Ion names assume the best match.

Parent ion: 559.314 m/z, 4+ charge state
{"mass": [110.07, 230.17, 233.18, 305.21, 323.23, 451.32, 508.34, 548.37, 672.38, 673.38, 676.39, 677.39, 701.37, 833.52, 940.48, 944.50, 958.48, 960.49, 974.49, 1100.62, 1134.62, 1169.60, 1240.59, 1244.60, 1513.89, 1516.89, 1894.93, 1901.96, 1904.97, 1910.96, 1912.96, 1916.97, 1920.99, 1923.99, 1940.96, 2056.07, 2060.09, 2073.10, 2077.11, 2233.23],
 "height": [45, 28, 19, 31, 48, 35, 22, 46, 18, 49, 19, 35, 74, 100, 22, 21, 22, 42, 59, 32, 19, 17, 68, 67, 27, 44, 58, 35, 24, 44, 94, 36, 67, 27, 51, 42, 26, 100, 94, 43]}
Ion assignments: {"tag ion": 305.21, "y1": 451.32, "y2": 548.37, "b6 2+": 701.37, "y4": 833.52, "b4": 1100.62, "y6": 1134.62}
Rank 1: [TMTpro]-K[TMTpro]PEDWDERPK[TMTpro], carrying a sodium ion in place of a proton (+21.982 Da) at an undetermined site (0.40); anything else (0.60)
Observed mass: 2233.227 Da

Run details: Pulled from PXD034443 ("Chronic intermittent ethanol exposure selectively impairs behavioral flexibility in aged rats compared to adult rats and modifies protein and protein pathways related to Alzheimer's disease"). Sample: Rattus norvegicus. Sample conditions: material: hippocampus; time: aged (70 weeks old at start); tmt mix: ethanol gavage and water gavage rats; fraction: 2. Digestion enzyme: trypsin. What were the spectra measured on? Q Exactive HF.